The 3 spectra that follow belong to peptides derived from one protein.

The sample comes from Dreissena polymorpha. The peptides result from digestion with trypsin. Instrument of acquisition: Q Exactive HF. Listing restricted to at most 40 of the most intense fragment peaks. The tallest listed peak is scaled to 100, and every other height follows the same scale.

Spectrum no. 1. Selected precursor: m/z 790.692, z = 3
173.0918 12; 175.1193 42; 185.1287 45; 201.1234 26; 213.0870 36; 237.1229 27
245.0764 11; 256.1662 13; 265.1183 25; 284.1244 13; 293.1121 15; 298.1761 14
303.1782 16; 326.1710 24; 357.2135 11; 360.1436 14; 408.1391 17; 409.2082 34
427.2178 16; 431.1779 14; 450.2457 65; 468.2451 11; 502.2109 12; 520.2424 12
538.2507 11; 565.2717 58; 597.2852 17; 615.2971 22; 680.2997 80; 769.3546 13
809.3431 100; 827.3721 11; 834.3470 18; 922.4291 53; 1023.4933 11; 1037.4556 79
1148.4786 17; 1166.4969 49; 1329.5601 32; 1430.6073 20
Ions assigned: 173.0918 = int AT, 175.1193 = y(1), 185.1287 = b(2), 213.0870 = int PD, 237.1229 = int TY-CO, 245.0764 = int ED, 256.1662 = b(3), 265.1183 = int TY, 293.1121 = int YE, 303.1782 = y(2), 326.1710 = int PDI, 357.2135 = b(4), 408.1391 = int YED, 427.2178 = int PDIT, 431.1779 = int ATEE, 450.2457 = y(3), 468.2451 = b(5)-H2O, 565.2717 = y(4), 597.2852 = b(6)-H2O, 615.2971 = b(6), 680.2997 = y(5), 809.3431 = y(6), 827.3721 = b(8), 922.4291 = y(7), 1023.4933 = b(10)-H2O, 1037.4556 = y(8), 1148.4786 = y(9)-H2O, 1166.4969 = y(9), 1329.5601 = y(10), 1430.6073 = y(11)
Interpretation: AIATEEPDITYEDLEDDFQR, probability 99%

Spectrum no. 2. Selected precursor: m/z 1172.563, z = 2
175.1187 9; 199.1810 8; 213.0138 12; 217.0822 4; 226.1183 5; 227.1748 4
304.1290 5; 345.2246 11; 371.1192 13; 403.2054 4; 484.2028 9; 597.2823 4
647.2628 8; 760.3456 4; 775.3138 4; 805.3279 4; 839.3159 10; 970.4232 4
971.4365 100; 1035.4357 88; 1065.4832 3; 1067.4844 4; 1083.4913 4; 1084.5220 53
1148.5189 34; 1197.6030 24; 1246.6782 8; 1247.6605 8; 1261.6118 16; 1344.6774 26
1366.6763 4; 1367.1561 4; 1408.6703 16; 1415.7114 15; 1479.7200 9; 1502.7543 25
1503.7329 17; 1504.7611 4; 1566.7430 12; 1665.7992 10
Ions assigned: 175.1187 = y(1), 199.1810 = a(2), 227.1748 = b(2), 403.2054 = y(3), 597.2823 = b(6)-H2O, 760.3456 = b(7)-H2O, 775.3138 = y(6)-CH4SO, 839.3159 = y(6), 971.4365 = y(8)-CH4SO, 1035.4357 = y(8), 1065.4832 = b(10)-H2O, 1083.4913 = b(10), 1084.5220 = y(9)-CH4SO, 1148.5189 = y(9), 1197.6030 = y(10)-CH4SO, 1261.6118 = y(10), 1344.6774 = y(11)-CH4SO, 1408.6703 = y(11), 1415.7114 = y(12)-CH4SO, 1479.7200 = y(12), 1566.7430 = y(13), 1665.7992 = b(15)
Interpretation: ILDDGTYSAFILPVC(+57.02)M(+15.99)ENNR, probability 90%

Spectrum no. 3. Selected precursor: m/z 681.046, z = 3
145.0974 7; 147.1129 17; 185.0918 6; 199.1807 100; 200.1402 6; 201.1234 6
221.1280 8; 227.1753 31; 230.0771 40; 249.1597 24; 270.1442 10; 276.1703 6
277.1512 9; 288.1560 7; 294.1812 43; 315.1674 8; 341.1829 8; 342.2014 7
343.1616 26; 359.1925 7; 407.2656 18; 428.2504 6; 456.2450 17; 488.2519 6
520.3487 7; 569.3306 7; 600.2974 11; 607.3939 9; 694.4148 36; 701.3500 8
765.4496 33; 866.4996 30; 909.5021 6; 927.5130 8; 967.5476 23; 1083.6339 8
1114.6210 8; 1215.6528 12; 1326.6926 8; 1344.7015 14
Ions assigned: 147.1129 = y(1), 199.1807 = a(2), 201.1234 = int SL, 227.1753 = b(2), 230.0771 = int DN, 270.1442 = int SSL-H2O, 276.1703 = y(2)-H2O, 277.1512 = y(2)-NH3, 288.1560 = int SSL, 294.1812 = y(2), 341.1829 = int KET-H2O, 342.2014 = b(3), 343.1616 = int IDN, 359.1925 = int KET, 407.2656 = y(3), 428.2504 = a(4), 456.2450 = b(4), 520.3487 = y(4), 569.3306 = b(5), 694.4148 = y(6), 765.4496 = y(7), 866.4996 = y(8), 909.5021 = b(8)-H2O, 927.5130 = b(8), 967.5476 = y(9), 1114.6210 = y(10), 1215.6528 = y(11), 1326.6926 = y(12)-H2O, 1344.7015 = y(12)
Interpretation: IIDNIKETFTTASSLLFK, probability 99%

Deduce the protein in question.
VWFA domain-containing protein (DPMN_143807, A0A9D4JKC9).

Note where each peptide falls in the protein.
IIDNIKETFTTASSLLFK (43-60), ILDDGTYSAFILPVCMENNR (651-670), AIATEEPDITYEDLEDDFQR (693-712).

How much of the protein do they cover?
The protein has 908 residues and they cover 58 of them (6%).